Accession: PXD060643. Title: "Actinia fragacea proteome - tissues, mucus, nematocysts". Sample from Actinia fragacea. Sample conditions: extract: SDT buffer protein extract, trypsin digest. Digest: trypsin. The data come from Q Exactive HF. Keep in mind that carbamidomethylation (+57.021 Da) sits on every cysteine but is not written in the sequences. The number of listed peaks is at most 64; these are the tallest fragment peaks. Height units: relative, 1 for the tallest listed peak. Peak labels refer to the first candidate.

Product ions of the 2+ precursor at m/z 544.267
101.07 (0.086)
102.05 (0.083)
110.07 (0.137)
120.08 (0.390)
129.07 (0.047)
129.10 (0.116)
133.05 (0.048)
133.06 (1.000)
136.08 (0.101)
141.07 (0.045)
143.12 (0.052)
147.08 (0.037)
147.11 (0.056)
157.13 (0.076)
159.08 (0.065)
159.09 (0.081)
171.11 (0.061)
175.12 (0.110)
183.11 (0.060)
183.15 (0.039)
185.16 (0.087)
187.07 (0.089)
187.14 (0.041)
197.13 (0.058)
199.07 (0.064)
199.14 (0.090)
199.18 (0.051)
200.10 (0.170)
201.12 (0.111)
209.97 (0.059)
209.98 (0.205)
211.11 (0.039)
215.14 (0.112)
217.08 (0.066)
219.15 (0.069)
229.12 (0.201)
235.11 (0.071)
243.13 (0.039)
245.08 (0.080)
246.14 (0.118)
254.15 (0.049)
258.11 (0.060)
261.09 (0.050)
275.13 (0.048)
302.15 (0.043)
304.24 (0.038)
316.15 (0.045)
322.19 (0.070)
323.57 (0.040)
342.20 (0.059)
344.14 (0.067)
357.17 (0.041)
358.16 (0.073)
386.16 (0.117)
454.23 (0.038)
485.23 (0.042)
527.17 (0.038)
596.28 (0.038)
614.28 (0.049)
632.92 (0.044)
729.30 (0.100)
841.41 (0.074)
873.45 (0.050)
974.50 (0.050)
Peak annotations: 133.06 -> y1 +N | 246.14 -> y2 +L | 187.07 -> b2 +AD | 258.11 -> b3 +A | 386.16 -> b4 +Q | 485.23 -> b5 +V | 614.28 -> b6 +E | 729.30 -> b7 +D | 229.12 -> y2-NH3 | 342.20 -> y3-NH3 | 159.08 -> a2 | 344.14 -> int(VED) | 357.17 -> int(QVE) | 358.16 -> int(EDL) | 101.07 -> Imm-Q | 102.05 -> Imm-E
Assignment: ADAQVEDLLN, probability 0.99
Mods: none | Explained intensity: 39% | Bond coverage: 8 of 9 | Protein match: Major antigen-like (LOC116302485, A0A6P8ILG1) | Location: 2695-2704 | Termini: one end was not made by the enzyme | Order taken from the database: A1-D2